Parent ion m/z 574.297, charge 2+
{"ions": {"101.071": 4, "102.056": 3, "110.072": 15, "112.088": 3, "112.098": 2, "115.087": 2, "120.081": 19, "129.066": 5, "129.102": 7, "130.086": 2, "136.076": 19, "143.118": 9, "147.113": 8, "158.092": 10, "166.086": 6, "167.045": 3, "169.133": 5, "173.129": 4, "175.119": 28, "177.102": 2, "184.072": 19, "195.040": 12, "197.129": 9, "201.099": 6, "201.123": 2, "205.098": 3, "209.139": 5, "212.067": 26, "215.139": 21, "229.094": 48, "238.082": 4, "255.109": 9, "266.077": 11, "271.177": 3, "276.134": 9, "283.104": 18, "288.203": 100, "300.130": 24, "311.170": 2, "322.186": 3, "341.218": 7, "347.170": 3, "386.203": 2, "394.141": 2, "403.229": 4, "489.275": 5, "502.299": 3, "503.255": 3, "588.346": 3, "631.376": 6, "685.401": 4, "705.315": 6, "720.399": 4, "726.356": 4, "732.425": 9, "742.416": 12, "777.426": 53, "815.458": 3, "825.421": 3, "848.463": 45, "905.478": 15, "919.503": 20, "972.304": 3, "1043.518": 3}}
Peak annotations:
101.071	internal AG-28
112.088	imm(R-17)
120.081	imm(F)
129.066	internal AG
158.092	y1-17
175.119	y1
177.102	internal GF-28
201.099	a2
205.098	internal GF
212.067	b2-17
229.094	b2
271.177	y2-17
276.134	internal AGF
283.104	b3-17
288.203	y2
300.130	b3
347.170	internal AAGF
386.203	y3-17
403.229	y3
502.299	y4
720.399	y6
777.426	y7
848.463	y8
919.503	y9
Proposed peptides:
#1 NNAAGFAVDIR (firm)
Mods: none | Calculated mass: 1146.5782 Da | Explained intensity: 62% | Cleavages seen: 8 of 10 | Observed mass: 1146.579 Da | Order not fixed by the main ion series: F6-A7

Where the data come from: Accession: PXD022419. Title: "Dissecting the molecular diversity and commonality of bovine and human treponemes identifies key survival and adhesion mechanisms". Enzyme: trypsin. The spectra were recorded on Q Exactive.